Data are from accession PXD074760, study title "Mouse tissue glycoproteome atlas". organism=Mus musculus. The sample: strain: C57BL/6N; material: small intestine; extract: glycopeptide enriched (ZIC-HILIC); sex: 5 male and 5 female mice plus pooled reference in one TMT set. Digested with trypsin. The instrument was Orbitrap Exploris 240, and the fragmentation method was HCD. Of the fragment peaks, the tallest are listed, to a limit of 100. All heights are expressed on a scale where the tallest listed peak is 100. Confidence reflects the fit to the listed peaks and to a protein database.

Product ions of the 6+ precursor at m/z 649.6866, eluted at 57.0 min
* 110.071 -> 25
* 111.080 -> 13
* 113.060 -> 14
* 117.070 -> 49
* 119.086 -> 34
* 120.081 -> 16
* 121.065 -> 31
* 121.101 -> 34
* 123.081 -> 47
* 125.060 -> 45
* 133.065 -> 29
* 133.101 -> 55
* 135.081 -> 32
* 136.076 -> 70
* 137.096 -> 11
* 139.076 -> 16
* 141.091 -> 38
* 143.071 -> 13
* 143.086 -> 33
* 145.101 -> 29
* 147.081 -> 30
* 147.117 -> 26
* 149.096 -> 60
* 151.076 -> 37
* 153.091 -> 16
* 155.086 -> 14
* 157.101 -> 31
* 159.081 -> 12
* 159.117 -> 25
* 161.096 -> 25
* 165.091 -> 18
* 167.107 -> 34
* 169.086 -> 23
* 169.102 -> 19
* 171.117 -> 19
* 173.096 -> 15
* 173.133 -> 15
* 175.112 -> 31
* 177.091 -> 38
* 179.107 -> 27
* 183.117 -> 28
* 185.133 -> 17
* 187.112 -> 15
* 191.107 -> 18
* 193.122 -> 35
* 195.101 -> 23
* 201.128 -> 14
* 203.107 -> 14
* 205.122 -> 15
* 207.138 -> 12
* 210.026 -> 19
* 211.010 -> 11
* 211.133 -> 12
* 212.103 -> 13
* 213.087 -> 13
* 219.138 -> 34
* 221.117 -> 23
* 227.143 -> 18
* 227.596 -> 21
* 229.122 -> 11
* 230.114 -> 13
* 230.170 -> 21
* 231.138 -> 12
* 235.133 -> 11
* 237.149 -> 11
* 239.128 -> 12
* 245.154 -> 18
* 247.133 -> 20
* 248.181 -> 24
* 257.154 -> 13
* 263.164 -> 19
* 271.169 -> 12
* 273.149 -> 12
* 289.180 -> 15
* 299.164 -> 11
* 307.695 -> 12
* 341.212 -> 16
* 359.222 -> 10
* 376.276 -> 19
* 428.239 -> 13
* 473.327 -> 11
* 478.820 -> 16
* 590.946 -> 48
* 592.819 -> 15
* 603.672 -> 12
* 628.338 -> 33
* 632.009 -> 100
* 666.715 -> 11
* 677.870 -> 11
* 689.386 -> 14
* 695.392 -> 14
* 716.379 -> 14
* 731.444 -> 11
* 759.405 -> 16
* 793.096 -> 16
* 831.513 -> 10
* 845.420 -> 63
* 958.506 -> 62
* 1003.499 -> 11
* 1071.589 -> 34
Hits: {"(+229.16)-RLDHYEK(+229.16)PELSLGSYEYVATLDYC(+57.02)RK(+229.16)": "highly likely, 90%"}
PTMs: a TMT 6/10/11-plex tag on the N-terminus, a TMT 6/10/11-plex tag on K7, carbamidomethylation on C24 and a TMT 6/10/11-plex tag on K26
Theoretical neutral mass: 3892.0438 Da
Precursor mass error: +8.2 ppm
Share of listed intensity explained: 11%
Cleavages seen: 8 of 25
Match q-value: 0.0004
Protein's organism: Mus musculus
Observed mass: 3892.076 Da
Residues the ladder does not order: R1-D3, H4-S14, Y15-E16, T20-D22, Y23-R25
Peak annotations:
mz,ion
376.28,y1
428.24,y4^2
592.82,y7^2
628.34,y8^2
677.87,y9^2
759.41,y10^2
307.70,b3^2
695.39,b14^3
110.07,imm(H)
136.08,imm(Y)
230.17,intact tag